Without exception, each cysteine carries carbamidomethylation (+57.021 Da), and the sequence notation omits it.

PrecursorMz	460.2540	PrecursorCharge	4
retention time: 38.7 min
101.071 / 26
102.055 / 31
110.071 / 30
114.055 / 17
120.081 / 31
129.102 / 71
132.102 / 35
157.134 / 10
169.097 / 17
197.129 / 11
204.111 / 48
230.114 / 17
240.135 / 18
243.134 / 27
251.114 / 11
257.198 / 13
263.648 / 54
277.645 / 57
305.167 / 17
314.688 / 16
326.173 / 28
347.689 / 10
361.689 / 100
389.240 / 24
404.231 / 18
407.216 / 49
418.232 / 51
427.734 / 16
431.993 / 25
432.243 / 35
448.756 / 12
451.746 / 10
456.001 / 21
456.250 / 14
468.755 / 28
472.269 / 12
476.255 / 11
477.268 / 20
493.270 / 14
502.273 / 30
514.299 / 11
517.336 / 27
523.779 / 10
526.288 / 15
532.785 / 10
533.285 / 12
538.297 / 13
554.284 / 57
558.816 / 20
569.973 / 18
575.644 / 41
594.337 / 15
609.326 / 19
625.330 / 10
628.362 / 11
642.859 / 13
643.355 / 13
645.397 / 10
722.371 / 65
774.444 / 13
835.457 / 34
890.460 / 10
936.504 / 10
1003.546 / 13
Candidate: [Acetyl]-AHRFPALTQEQKKEL, firm
Chemical formula: C82H132N24O24 | Protein match: Fructose-bisphosphate aldolase B (ALDOB, P05062) | Location: 2-16
Peak identities:
- Imm-Q, 101.071
- Imm-E, 102.055
- Imm-H, 110.071
- b1, 114.055
- Imm-F, 120.081
- y1, 132.102
- PA internal, 169.097
- b3^2, 204.111
- TQ internal, 230.114
- y2-H2O, 243.134
- b2, 251.114
- KK internal, 257.198
- b4^2, 277.645
- y5-NH3^2, 314.688
- b5^2, 326.173
- b6^2, 361.689
- y3, 389.240
- b3, 407.216
- b7^2, 418.232
- y14^4, 431.993
- y14^4 13C, 432.243
- y7^2, 451.746
- precursor-NH3^4, 456.001
- precursor-NH3^4 13C, 456.250
- b8^2, 468.755
- RFPA internal, 472.269
- y8-H2O^2, 493.270
- y8^2, 502.273
- EQKK internal, 514.299
- y4, 517.336
- b9-H2O^2, 523.779
- a4, 526.288
- b9^2, 532.785
- b9^2 13C, 533.285
- b4, 554.284
- y9^2, 558.816
- y10^2, 594.337
- y5-NH3, 628.362
- y11^2, 642.859
- y5, 645.397
- b6, 722.371
- y6, 774.444
- b7, 835.457
- b8, 936.504
- y8, 1003.546

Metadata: The sample originates from Homo sapiens. Fragmented by HCD.